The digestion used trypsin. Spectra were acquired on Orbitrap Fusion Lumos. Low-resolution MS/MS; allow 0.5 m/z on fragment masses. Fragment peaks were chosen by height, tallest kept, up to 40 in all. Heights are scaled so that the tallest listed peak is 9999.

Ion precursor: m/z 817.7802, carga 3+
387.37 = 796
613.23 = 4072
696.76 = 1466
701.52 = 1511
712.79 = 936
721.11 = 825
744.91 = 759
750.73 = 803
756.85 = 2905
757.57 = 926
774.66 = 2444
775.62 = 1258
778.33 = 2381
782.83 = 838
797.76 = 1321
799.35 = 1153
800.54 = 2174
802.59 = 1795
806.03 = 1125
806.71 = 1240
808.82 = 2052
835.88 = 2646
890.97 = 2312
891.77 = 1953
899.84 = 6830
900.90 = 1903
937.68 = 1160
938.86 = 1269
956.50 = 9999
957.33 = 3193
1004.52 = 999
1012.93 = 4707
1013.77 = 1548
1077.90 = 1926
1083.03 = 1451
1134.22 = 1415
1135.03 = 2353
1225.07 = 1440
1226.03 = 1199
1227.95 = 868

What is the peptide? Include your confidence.
ALNELIQDDSKPPQKPLFELR [0.99]

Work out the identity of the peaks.
y10^2 613.23; y19^3 or y6-18 756.85; y6 774.66; y13^2 778.33; b7 782.83; y14^2 835.88; y15-18^2 890.97; y15^2 899.84; y16^2 956.50; y17^2 or b9 1012.93; b19^2 1083.03; y19^2 1134.22; y10 1225.07; y10 13C 1226.03; b11 1227.95

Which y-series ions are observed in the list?
y6, y10, y13, y14, y15, y16 and y19.

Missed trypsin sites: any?
Zero.

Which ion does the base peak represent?
The identity of the m/z 956.50 peak is y16^2: the last 16 residues (IQDDSKPPQKPLFELR), charge 2+.

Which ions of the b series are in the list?
b7, b11 and b19.